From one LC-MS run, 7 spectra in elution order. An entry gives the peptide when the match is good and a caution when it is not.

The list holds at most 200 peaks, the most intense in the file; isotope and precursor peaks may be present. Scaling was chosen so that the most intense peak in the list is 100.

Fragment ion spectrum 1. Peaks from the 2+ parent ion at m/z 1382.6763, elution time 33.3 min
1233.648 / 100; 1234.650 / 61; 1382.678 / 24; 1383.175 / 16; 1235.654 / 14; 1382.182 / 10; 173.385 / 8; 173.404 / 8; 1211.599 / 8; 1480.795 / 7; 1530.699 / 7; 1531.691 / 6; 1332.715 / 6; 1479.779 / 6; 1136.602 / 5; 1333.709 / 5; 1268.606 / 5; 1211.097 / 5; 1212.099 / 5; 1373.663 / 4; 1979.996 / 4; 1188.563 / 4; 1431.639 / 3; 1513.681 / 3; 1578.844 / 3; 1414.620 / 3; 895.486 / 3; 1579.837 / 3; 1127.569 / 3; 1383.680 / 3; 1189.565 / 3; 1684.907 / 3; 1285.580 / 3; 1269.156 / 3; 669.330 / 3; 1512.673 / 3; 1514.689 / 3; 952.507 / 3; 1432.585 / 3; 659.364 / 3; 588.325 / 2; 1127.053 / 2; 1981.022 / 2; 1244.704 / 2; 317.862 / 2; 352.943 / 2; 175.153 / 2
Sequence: VENPAGTN(+0.98)GQSEVFVPPSGHVAGVWAR isolated at M+1 (confidence 0.90)
Modified residues: deamidation on N8
Elemental formula: C122H183N35O39
Share of listed intensity explained: 86%
Bonds covered: 12 of 26
Measured neutral mass: 2763.338 Da (M+1 peak)
What each peak is:
* 588.325 = y5
* 659.364 = y6
* 895.486 = y8
* 952.507 = y9
* 1127.053 = y22²⁺
* 1136.602 = y11
* 1211.097 = y24²⁺
* 1211.599 = y24²⁺ M+1
* 1212.099 = y24²⁺ M+2
* 1233.648 = y12
* 1234.650 = y12 M+1
* 1235.654 = y12 M+2
* 1332.715 = y13
* 1333.709 = y13 M+1
* 1373.663 = parent-NH3²⁺
* 1382.182 = parent²⁺
* 1382.678 = parent²⁺ M+1
* 1383.175 = parent²⁺ M+2
* 1383.680 = parent²⁺ M+3
* 1414.620 = b14-NH3
* 1431.639 = b14
* 1479.779 = y14
* 1480.795 = y14 M+1
* 1512.673 = b15-H2O
* 1513.681 = b15-NH3
* 1514.689 = b15-NH3 M+1
* 1530.699 = b15
* 1531.691 = b15 M+1
* 1578.844 = y15
* 1579.837 = y15 M+1
* 1979.996 = y19

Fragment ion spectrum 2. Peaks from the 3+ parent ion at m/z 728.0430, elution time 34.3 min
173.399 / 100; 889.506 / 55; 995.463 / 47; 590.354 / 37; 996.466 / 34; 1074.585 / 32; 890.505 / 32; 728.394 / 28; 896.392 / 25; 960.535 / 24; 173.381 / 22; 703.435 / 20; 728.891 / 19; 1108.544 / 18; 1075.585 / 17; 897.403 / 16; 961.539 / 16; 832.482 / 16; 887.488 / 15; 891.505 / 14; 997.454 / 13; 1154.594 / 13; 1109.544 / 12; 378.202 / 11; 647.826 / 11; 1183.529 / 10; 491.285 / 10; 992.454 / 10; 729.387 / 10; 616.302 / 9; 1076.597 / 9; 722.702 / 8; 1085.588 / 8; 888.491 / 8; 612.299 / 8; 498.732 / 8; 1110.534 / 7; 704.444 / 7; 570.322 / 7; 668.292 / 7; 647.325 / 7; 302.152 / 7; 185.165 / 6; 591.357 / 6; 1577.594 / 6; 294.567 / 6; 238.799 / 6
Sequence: LDC(+57.02)GDHVVVINAGEIVLSGSK (confidence 0.99)
Modified residues: carbamidomethylation on C3
Elemental formula: C93H156N26O32S
Share of listed intensity explained: 58%
Bonds covered: 10 of 20
Measured neutral mass: 2181.107 Da
Cleavage: one end was not made by the enzyme
What each peak is:
* 378.202 = y4
* 491.285 = y5
* 590.354 = y6
* 591.357 = y6 M+1
* 647.325 = b12²⁺
* 647.826 = b12²⁺ M+1
* 703.435 = y7
* 704.444 = y7 M+1
* 832.482 = y8
* 889.506 = y9
* 890.505 = y9 M+1
* 891.505 = y9 M+2
* 896.392 = b8
* 897.403 = b8 M+1
* 960.535 = y10
* 961.539 = y10 M+1
* 995.463 = b9
* 996.466 = b9 M+1
* 1074.585 = y11
* 1075.585 = y11 M+1
* 1076.597 = y11 M+2
* 1108.544 = b10
* 1109.544 = b10 M+1

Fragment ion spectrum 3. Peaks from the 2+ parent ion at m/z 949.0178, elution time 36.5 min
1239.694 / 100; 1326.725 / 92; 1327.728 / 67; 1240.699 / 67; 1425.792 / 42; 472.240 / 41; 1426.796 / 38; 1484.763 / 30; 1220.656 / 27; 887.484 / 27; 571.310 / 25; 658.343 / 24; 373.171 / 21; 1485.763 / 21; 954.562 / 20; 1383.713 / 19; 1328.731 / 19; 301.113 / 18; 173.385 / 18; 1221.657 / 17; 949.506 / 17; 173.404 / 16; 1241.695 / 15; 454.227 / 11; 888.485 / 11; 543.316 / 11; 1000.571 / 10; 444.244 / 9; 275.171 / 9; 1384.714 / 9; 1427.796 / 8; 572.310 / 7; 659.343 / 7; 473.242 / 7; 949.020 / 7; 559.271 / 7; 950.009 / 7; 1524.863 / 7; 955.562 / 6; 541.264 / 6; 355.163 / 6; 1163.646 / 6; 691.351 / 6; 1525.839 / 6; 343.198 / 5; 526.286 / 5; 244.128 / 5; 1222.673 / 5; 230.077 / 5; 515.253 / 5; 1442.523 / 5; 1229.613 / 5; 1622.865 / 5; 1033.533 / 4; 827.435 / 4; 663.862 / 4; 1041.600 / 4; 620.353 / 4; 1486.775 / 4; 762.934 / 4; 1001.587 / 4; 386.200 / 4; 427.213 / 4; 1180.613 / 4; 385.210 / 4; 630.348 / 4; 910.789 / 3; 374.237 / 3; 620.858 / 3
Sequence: SGVEVVSPTSPLGQ(+0.98)ALVGAK (confidence 0.80)
Measured neutral mass: 1896.021 Da
What each peak is:
* 244.128 = b3
* 275.171 = y3
* 355.163 = b4-H2O
* 373.171 = b4
* 374.237 = y4
* 385.210 = internal-GVEV
* 444.244 = a5
* 454.227 = b5-H2O
* 472.240 = b5
* 473.242 = b5 M+1
* 543.316 = a6
* 571.310 = b6
* 572.310 = b6 M+1
* 620.353 = y13²⁺
* 620.858 = y13²⁺ M+1
* 630.348 = a7
* 658.343 = b7
* 659.343 = b7 M+1
* 663.862 = y14²⁺
* 762.934 = y16²⁺
* 949.020 = parent²⁺
* 954.562 = y10
* 955.562 = y10 M+1
* 1041.600 = y11
* 1239.694 = y13
* 1240.699 = y13 M+1
* 1241.695 = y13 M+2
* 1326.725 = y14
* 1327.728 = y14 M+1
* 1328.731 = y14 M+2
* 1425.792 = y15
* 1426.796 = y15 M+1
* 1427.796 = y15 M+2
* 1524.863 = y16
* 1622.865 = b17

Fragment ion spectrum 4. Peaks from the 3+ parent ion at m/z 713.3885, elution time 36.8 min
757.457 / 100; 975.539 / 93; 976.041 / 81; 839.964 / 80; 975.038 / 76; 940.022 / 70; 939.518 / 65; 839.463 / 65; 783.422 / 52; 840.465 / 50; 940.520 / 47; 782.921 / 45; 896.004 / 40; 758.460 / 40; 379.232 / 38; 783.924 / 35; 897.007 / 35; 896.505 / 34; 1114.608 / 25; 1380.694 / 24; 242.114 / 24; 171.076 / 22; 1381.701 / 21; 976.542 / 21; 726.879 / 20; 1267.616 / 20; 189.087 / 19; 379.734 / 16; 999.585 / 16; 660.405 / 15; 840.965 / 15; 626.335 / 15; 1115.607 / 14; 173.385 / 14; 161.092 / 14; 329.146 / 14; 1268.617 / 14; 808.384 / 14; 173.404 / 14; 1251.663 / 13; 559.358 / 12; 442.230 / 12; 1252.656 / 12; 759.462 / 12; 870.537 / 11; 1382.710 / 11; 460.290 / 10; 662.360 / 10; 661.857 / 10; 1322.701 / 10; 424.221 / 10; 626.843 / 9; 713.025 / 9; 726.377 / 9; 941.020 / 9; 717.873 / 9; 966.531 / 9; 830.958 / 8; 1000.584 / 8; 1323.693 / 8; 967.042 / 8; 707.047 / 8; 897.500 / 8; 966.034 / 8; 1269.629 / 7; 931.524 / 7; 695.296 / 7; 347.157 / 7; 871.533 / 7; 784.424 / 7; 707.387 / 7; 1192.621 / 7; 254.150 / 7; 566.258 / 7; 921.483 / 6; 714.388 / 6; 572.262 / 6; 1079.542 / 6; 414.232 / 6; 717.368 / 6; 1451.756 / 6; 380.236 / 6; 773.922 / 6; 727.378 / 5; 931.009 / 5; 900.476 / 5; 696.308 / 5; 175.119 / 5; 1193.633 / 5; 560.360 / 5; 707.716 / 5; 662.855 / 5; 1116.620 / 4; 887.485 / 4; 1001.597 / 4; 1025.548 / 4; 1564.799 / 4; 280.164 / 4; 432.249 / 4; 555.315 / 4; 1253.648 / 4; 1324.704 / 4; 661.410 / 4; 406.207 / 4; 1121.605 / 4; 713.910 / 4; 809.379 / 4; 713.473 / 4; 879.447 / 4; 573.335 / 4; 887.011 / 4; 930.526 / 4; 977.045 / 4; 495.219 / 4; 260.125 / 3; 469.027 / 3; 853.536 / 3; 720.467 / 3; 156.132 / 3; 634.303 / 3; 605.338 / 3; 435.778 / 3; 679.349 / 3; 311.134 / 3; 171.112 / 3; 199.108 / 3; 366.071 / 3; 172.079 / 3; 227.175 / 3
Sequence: STASLILEAHDELPTVTLAR isolated at M+1 (confidence 0.99)
Modified residues: none
Elemental formula: C93H157N25O32
Share of listed intensity explained: 87%
Bonds covered: 16 of 19
Measured neutral mass: 2137.144 Da (M+1 peak)
What each peak is:
* 161.092 = a2
* 171.076 = b2-H2O
* 171.112 = internal-PT-CO
* 172.079 = b2-H2O M+1
* 175.119 = y1
* 189.087 = b2
* 199.108 = internal-PT
* 227.175 = internal-LI
* 242.114 = b3-H2O
* 260.125 = b3
* 329.146 = b4-H2O
* 347.157 = b4
* 379.232 = y7²⁺
* 379.734 = y7²⁺ M+1
* 380.236 = y7²⁺ M+2
* 435.778 = y8²⁺
* 442.230 = b5-H2O
* 460.290 = y4
* 495.219 = internal-HDEL
* 555.315 = b6-H2O
* 559.358 = y5
* 560.360 = y5 M+1
* 626.335 = y11²⁺
* 634.303 = b12²⁺
* 660.405 = y6
* 661.410 = y6 M+1
* 661.857 = y12²⁺
* 662.360 = y12²⁺ M+1
* 707.047 = parent-H2O³⁺
* 707.387 = parent-H2O³⁺ M+1
* 707.716 = parent-H2O³⁺ M+2
* 717.368 = y13-H2O²⁺
* 717.873 = y13-NH3²⁺
* 726.377 = y13²⁺
* 726.879 = y13²⁺ M+1
* 727.378 = y13²⁺ M+2
* 757.457 = y7
* 758.460 = y7 M+1
* 759.462 = y7 M+2
* 773.922 = y14-H2O²⁺
* 782.921 = y14²⁺
* 783.422 = y14²⁺ M+1
* 783.924 = y14²⁺ M+2
* 784.424 = y14²⁺ M+3
* 830.958 = y15-NH3²⁺
* 839.463 = y15²⁺
* 839.964 = y15²⁺ M+1
* 840.465 = y15²⁺ M+2
* 840.965 = y15²⁺ M+3
* 870.537 = y8
* 871.533 = y8 M+1
* 887.011 = y16-H2O²⁺
* 887.485 = y16-NH3²⁺
* 896.004 = y16²⁺
* 896.505 = y16²⁺ M+1
* 897.007 = y16²⁺ M+2
* 930.526 = y17-H2O²⁺
* 931.009 = y17-NH3²⁺
* 939.518 = y17²⁺
* 940.022 = y17²⁺ M+1
* 940.520 = y17²⁺ M+2
* 941.020 = y17²⁺ M+3
* 966.034 = y18-H2O²⁺
* 966.531 = y18-H2O²⁺ M+1
* 975.038 = y18²⁺
* 975.539 = y18²⁺ M+1
* 976.041 = y18²⁺ M+2
* 976.542 = y18²⁺ M+3
* 999.585 = y9
* 1000.584 = y9 M+1
* 1114.608 = y10
* 1115.607 = y10 M+1
* 1116.620 = y10 M+2
* 1251.663 = y11
* 1252.656 = y11 M+1
* 1267.616 = b12
* 1268.617 = b12 M+1
* 1269.629 = b12 M+2
* 1322.701 = y12
* 1323.693 = y12 M+1
* 1324.704 = y12 M+2
* 1380.694 = b13
* 1381.701 = b13 M+1
* 1382.710 = b13 M+2
* 1451.756 = y13

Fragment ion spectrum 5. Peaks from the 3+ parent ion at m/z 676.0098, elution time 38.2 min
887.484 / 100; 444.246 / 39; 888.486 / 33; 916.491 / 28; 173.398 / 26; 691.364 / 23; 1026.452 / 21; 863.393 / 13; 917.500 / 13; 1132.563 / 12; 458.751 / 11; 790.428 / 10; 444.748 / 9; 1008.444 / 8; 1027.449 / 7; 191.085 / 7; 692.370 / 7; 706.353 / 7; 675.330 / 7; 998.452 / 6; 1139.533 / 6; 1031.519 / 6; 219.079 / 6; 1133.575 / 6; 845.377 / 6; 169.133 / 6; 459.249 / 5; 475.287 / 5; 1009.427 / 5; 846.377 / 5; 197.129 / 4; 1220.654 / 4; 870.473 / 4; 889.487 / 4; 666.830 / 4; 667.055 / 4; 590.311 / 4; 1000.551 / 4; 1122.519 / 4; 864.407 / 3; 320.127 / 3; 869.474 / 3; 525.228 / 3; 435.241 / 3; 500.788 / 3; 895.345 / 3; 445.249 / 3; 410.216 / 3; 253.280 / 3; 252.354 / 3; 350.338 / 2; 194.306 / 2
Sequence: AGNN(+0.98)AITYGYLPVTDLSQK (confidence 0.45) or AGN(+0.98)NAITYGYLPVTDLSQK (confidence 0.40)
Same sequence; the site is what is uncertain.
Measured neutral mass: 2025.008 Da
What each peak is for the leading candidate:
* 169.133 = internal-PV-CO
* 197.129 = internal-PV
* 435.241 = y8-H2O²⁺
* 444.246 = y8²⁺
* 444.748 = y8²⁺ M+1
* 445.249 = y8²⁺ M+2
* 475.287 = y4
* 500.788 = y9²⁺
* 525.228 = b6-NH3
* 590.311 = y5
* 691.364 = y6
* 692.370 = y6 M+1
* 790.428 = y7
* 845.377 = b9-H2O
* 846.377 = b9-H2O M+1
* 863.393 = b9
* 869.474 = y8-H2O
* 887.484 = y8
* 888.486 = y8 M+1
* 889.487 = y8 M+2
* 998.452 = a10
* 1008.444 = b10-H2O
* 1009.427 = b10-NH3
* 1026.452 = b10
* 1027.449 = b10 M+1
* 1122.519 = b11-NH3
* 1139.533 = b11
* 1220.654 = y11

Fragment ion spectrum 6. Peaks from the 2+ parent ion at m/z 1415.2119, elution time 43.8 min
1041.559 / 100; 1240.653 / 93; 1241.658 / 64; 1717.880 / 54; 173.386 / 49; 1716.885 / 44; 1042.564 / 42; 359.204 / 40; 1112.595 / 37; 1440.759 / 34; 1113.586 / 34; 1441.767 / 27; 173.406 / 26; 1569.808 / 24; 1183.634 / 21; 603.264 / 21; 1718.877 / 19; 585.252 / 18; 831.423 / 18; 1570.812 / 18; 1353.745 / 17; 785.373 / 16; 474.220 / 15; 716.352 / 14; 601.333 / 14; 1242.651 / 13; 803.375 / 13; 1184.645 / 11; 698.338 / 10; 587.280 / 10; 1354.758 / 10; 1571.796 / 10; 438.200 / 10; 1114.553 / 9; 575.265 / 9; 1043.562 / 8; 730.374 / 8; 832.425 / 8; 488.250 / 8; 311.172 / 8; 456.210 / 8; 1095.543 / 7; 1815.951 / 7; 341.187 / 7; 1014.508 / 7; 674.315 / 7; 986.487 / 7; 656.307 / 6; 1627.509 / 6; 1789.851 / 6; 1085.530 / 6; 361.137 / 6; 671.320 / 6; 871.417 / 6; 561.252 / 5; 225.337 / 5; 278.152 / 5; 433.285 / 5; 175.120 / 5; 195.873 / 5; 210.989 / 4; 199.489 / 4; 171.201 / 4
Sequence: EISSGEISPNVFESIGAAPITQ(+0.98)LEPSR (confidence 0.99)
Modified residues: deamidation on Q22
Elemental formula: C123H197N31O45
Share of listed intensity explained: 80%
Bonds covered: 19 of 26
Measured neutral mass: 2828.409 Da
What each peak is:
* 175.120 = y1
* 311.172 = internal-PNV
* 359.204 = y3
* 361.137 = internal-SSGE
* 456.210 = b5-H2O
* 474.220 = b5
* 488.250 = y4
* 575.265 = a6
* 585.252 = b6-H2O
* 587.280 = internal-PNVFE
* 601.333 = y5
* 603.264 = b6
* 674.315 = internal-PNVFES
* 698.338 = b7-H2O
* 716.352 = b7
* 730.374 = y6
* 785.373 = b8-H2O
* 803.375 = b8
* 831.423 = y7
* 832.425 = y7 M+1
* 1041.559 = y9
* 1042.564 = y9 M+1
* 1043.562 = y9 M+2
* 1095.543 = b11-H2O
* 1112.595 = y10
* 1183.634 = y11
* 1184.645 = y11 M+1
* 1240.653 = y12
* 1241.658 = y12 M+1
* 1242.651 = y12 M+2
* 1353.745 = y13
* 1354.758 = y13 M+1
* 1440.759 = y14
* 1441.767 = y14 M+1
* 1569.808 = y15
* 1570.812 = y15 M+1
* 1716.885 = y16
* 1717.880 = y16 M+1
* 1718.877 = y16 M+2
* 1815.951 = y17

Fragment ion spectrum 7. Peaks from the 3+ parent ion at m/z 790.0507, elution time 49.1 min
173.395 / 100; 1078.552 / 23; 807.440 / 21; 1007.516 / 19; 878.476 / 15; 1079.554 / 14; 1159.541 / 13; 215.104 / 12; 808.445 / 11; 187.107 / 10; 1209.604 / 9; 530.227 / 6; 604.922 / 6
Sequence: DVVDETSVSNLMAEASEFGVIR (confidence 0.90)
Modified residues: none
Elemental formula: C100H162N26O38S
Share of listed intensity explained: 57%
Bonds covered: 6 of 21
Measured neutral mass: 2367.130 Da
Cleavage: one end was not made by the enzyme
What each peak is:
* 187.107 = a2
* 215.104 = b2
* 807.440 = y7
* 808.445 = y7 M+1
* 878.476 = y8
* 1007.516 = y9
* 1078.552 = y10
* 1079.554 = y10 M+1
* 1159.541 = b11
* 1209.604 = y11

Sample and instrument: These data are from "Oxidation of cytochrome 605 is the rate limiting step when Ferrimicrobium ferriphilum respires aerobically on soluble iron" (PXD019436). Sampled organism(s): Ferrimicrobium acidiphilum DSM 19497. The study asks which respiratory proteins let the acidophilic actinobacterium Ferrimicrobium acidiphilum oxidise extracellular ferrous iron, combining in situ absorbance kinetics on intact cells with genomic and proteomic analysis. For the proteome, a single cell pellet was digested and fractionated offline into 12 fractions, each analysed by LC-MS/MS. Proteins were subjected to digestion with trypsin. Fragmentation was carried out by HCD, with Orbitrap Fusion as the instrument.